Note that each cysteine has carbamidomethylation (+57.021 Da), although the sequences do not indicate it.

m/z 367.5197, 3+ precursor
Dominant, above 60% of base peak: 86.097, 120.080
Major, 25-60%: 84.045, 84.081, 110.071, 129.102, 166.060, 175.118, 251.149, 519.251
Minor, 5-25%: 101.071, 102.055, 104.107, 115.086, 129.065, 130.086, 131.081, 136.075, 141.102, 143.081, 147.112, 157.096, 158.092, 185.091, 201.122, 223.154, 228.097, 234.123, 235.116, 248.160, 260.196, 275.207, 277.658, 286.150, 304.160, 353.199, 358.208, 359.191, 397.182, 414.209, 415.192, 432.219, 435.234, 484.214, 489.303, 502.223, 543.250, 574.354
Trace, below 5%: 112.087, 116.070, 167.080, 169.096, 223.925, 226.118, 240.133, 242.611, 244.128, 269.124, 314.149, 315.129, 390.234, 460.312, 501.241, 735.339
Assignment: IHPSFSQER, 99%
Elemental formula: C48H73N15O15
Precursor error: -3.4 ppm
Bonds covered: 6 of 8
Taxon: Mus musculus
Peaks accounted for: 84.045: immonium E-H2O; 86.097: immonium L/I; 101.071: immonium Q; 102.055: immonium E; 110.071: immonium H; 112.087: immonium R-NH3; 120.080: immonium F; 157.096: internal PS-CO; 158.092: y1-NH3; 167.080: internal PS-H2O; 175.118: y1; 185.091: internal PS; 223.154: a2; 235.116: internal HP; 251.149: b2; 286.150: y2-H2O; 304.160: y2; 414.209: y3-H2O; 415.192: y3-NH3; 432.219: y3; 435.234: b4; 501.241: y4-H2O; 502.223: y4-NH3; 519.251: y4; 735.339: y6-H2O

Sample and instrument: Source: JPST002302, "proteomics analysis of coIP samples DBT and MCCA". The sample originates from Mus musculus. Experimental condition: genotype: wild type; treatment: anti-MCCA antibody pull-down. The peptides result from digestion with trypsin. Mass spectrometer: Q Exactive. Fragmentation method: HCD.